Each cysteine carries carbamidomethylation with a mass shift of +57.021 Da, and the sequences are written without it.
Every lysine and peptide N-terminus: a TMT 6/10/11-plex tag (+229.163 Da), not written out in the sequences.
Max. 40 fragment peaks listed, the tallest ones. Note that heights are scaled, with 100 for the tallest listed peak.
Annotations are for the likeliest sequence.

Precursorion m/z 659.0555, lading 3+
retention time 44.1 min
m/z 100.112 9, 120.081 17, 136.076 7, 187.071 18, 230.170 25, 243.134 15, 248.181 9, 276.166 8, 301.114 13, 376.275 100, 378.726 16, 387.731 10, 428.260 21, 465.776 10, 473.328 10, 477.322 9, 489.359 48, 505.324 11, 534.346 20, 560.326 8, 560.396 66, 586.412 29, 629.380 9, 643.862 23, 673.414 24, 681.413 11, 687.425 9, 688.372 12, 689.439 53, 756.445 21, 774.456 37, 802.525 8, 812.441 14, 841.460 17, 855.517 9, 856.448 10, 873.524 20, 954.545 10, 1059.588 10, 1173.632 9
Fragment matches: 376.28 y1, 560.40 y3, 689.44 y4, 489.36 y2, 774.46 b6, 230.17 cleaved tag, 673.41 b5, 756.45 b6-H2O, 873.52 b7, 187.07 int. GE, 243.13 int. LE, 301.11 int. GEN, 1059.59 b9, 855.52 b7-H2O, 1173.63 b10, 560.33 b4, 802.53 y5
Top candidate: TATGLTVGENLEALK (secure)
Mods: only the fixed ones
Formula: C81[13C]8H153N19[15N]2O28
Calculated mass: 1974.1403 Da
Mass error: +2.2 ppm
Bonds covered: 10 of 14
Protein match: Dihydroxy-acid dehydratase (ilvD, A0A6P1ZKK4)
Location: 339-353
Organism: Oceanidesulfovibrio marinus
Neutral mass: 1974.145 Da
Cleavage: one end was not made by the enzyme

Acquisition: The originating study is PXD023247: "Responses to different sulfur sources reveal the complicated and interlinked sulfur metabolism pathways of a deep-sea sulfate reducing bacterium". This one is from Oceanidesulfovibrio marinus. Sample details: run type: fraction series; strain: CS1; material: cells. The proteins underwent trypsin digestion. Instrument = Q Exactive Plus; fragmentation = HCD.